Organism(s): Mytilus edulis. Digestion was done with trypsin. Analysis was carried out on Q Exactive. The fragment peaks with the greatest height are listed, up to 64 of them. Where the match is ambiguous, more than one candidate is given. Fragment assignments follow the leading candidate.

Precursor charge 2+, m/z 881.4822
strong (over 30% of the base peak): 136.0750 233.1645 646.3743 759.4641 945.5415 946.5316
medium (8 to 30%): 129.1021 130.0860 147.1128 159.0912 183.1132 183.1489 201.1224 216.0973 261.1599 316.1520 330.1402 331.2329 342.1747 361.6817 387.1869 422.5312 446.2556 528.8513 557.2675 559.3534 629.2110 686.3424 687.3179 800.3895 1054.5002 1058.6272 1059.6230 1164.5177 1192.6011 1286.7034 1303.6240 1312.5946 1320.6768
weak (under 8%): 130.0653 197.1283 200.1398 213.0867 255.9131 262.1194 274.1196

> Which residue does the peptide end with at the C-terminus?
Lysine, symbol K.

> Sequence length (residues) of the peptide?
Residues: 15.

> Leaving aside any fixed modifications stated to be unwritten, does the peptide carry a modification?
The answer is no.

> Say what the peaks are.
y1 at 147.1128, y3 at 331.2329, y4 at 446.2556, y5 at 559.3534, y6 at 646.3743, y7 at 759.4641, y8 at 945.5415, y9 at 1058.6272, y11 at 1286.7034, b2 at 261.1599, y1-H2O at 129.1021, y1-NH3 at 130.0860, b6-NH3 at 687.3179, b7-NH3 at 800.3895, a2 at 233.1645, internal IS-H2O at 183.1132, internal IS at 201.1224, internal NT at 216.0973, internal FN at 262.1194, internal SLD at 316.1520, internal NTN at 330.1402, internal NNL at 342.1747, internal SLDA at 387.1869, Imm-W at 159.0912, y9+i at 1059.6230

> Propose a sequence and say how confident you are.
IFNTNNLWISLDAIK
How sure: near certain
Close rivals: n/a

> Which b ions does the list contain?
b2.

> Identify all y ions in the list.
y1, y3, y4, y5, y6, y7, y8, y9 and y11.